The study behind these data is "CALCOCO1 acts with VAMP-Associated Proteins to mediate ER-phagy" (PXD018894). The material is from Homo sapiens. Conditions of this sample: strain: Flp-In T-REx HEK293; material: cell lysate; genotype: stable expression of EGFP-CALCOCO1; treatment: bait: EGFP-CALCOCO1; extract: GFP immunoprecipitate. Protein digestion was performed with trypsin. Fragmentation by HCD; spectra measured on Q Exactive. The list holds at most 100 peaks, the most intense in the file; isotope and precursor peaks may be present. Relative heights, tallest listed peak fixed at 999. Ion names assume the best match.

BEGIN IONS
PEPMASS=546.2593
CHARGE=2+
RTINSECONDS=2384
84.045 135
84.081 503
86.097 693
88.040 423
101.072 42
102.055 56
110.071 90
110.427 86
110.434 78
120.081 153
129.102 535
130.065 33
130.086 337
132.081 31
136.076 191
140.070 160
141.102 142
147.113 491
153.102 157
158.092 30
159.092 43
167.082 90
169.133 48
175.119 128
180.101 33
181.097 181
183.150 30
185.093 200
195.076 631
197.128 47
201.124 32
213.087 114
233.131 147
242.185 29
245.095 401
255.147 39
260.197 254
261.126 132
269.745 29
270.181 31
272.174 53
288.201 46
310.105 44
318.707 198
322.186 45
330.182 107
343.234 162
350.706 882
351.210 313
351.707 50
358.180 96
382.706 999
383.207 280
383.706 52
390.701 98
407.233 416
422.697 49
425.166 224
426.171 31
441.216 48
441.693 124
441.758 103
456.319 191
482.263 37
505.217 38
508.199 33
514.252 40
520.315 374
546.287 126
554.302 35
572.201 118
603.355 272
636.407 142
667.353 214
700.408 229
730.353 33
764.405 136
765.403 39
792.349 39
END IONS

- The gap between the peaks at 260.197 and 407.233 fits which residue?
  The spacing comes out at 147.036. That corresponds to methionine (M) with oxidation, residue mass 147.035.

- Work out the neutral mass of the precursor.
  Subtract 1.00728 from the m/z and multiply the result by 2: 1090.504 Da.

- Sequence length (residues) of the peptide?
  Residue count: 9.

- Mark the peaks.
  147.113: y1 +K, 260.197: y2 +L, 407.233: y3 +M(ox), 520.315: y4 +I, 667.353: y5 +M(ox), 764.405: y6 +P, 382.706: y6++, 213.087: b2 +(pyro)-QT, 425.166: b4 +DP, 572.201: b5 +M(ox), 129.102: y1-H2O, 130.086: y1-NH3, 242.185: y2-H2O, 343.234: y3-CH4SO, 456.319: y4-CH4SO, 603.355: y5-CH4SO, 700.408: y6-CH4SO, 350.706: y6-CH4SO++, 195.076: b2-H2O, 310.105: b3-H2O, 84.045: a1, 185.093: a2, 233.131: int. M(ox)I-CO, 245.095: int. PM(ox), 261.126: int. M(ox)I, 358.180: int. PM(ox)I, 505.217: int. PM(ox)IM(ox), 84.081: K-NH3 immonium, 86.097: L/I immonium, 88.040: D immonium, 101.072: Q immonium, 351.210: y6-CH4SO++ 13C, 383.207: y6++ 13C, 383.706: y6++ 13C2, 426.171: b4 13C, 765.403: y6 13C

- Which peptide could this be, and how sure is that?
  - (pyro)-QTDPM(ox)IM(ox)LK - 0.99

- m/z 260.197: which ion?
  The ion y2 gives the peak at m/z 260.197; it corresponds to the last 2 residues (LK), charge 1+.

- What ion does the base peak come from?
  That's y6++ at m/z 382.706, in other words the last 6 residues (PMIMLK), charge 2+.

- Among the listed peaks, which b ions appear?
  b2, b4 and b5.